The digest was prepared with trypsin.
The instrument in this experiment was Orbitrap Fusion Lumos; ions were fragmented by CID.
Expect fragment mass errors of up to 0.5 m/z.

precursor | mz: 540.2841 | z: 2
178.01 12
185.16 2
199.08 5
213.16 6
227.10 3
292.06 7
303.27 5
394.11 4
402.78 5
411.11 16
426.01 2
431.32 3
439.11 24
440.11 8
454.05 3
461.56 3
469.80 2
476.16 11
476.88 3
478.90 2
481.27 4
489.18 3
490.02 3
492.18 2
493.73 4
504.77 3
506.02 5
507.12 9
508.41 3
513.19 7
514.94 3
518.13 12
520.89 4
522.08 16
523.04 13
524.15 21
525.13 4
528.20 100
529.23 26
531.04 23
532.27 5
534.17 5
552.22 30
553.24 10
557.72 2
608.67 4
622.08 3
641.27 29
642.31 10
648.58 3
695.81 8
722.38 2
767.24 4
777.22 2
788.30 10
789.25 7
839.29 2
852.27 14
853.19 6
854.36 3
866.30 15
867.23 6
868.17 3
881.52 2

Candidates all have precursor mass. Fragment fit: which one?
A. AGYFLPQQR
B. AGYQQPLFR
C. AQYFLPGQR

Chosen: A (AGYFLPQQR). Tally of matched b and y ions: 11 for A, 5 for B and 3 for C.

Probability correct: 99%
Annotation: 292.06: b3 | 411.11: a4 | 439.11: b4 | 440.11: b4+i | 476.16: y7^2 | 528.20: y4 | 529.23: y4+i | 531.04: prec-18^2 | 534.17: b5-18 | 552.22: b5 | 553.24: b5+i | 641.27: y5 | 642.31: y5+i | 777.22: b7 | 788.30: y6